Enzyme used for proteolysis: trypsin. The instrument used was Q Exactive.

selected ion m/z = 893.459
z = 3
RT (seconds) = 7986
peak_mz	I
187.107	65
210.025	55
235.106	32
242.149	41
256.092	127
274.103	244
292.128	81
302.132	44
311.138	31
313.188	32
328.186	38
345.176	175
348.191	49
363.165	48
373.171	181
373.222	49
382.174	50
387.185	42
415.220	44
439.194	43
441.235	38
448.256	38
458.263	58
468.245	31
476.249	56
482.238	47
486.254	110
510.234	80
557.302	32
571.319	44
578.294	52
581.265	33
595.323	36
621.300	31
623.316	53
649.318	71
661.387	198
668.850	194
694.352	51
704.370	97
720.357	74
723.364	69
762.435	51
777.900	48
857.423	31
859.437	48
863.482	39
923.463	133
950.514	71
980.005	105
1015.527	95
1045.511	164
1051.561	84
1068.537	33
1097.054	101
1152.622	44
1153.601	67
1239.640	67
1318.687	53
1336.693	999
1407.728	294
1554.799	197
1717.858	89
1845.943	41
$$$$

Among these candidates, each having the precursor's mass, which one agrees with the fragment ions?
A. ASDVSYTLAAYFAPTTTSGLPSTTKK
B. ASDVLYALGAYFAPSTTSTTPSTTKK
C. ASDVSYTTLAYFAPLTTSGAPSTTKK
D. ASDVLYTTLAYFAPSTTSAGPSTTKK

ASDVLYALGAYFAPSTTSTTPSTTKK (B). Matching the b and y ions to the spectrum gives 4 for A, 24 for B, 4 for C and 8 for D.

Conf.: secure
Annotation:
1336.693: y13
1407.728: y14
274.103: b3
661.387: y6
1554.799: y15
668.850: y13++
373.171: b4
345.176: a4
923.463: y18++
256.092: b3-H2O
486.254: b5
980.005: y19++
1097.054: y21++
704.370: y14++
1015.527: y20++
1717.858: y16
1051.561: y10
292.128: internal GAY
720.357: b7
649.318: b6
950.514: y9
1239.640: y12
1153.601: y22++
458.263: a5
1318.687: y13-H2O
762.435: y7
382.174: internal AYF
348.191: internal LYA
859.437: y16++
777.900: y15++
415.220: internal SDVL
302.132: internal SDV
439.194: internal GAYF
387.185: internal PSTT
242.149: internal ALG
863.482: y8
328.186: internal DVL
235.106: internal YA
313.188: internal ALGA
468.245: b5-H2O
311.138: internal YF